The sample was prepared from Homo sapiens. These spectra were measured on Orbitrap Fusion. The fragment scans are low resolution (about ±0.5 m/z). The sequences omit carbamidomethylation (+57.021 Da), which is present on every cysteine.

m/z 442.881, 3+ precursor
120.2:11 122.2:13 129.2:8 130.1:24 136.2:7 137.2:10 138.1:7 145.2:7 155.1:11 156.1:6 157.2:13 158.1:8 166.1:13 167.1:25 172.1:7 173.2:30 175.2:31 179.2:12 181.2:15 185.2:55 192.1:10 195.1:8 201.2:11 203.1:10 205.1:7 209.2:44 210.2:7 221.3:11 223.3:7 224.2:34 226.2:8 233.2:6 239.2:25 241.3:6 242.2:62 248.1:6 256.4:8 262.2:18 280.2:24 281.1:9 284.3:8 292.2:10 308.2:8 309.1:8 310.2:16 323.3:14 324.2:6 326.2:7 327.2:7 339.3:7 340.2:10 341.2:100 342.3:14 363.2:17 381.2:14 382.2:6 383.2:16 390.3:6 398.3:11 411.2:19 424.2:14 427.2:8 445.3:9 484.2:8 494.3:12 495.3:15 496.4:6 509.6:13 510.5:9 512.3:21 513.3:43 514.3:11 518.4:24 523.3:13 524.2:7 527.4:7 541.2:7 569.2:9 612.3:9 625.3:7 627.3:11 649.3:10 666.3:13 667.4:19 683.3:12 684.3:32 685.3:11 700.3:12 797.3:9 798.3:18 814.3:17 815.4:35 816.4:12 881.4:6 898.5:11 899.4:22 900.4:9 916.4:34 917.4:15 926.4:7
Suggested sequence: MAAHTMGNATVGR[Label:13C(6)15N(4)] (99%)
Chemical formula: C46[13C]6H89N15[15N]4O17S2
Theoretical neutral mass: 1325.6208 Da
Bond coverage: 10 of 12
Protein: Lamina-associated polypeptide 2, isoform alpha (TMPO, P42166)
Position in protein: 638-650
Measured neutral mass: 1325.621 Da
Order taken from the database: M1-A2, A9-T10
Annotation: y1-H2O 167.1, a2 175.2, y1 185.2, b2 203.1, y2-H2O 224.2, y2 242.2, y3-H2O 323.3, y3 341.2, a4 383.2, b4 411.2, y4-H2O 424.2, a5 484.2, y5-H2O or b5-NH3 495.3, b5 512.3, y5 513.3, y5 M+1 514.3, y10++ 527.4, b6-H2O 625.3, y6 627.3, y7 684.3, y7 M+1 685.3, b7 700.3, b8 814.3, y8 815.4, y8 M+1 816.4, y9 916.4, y9 M+1 917.4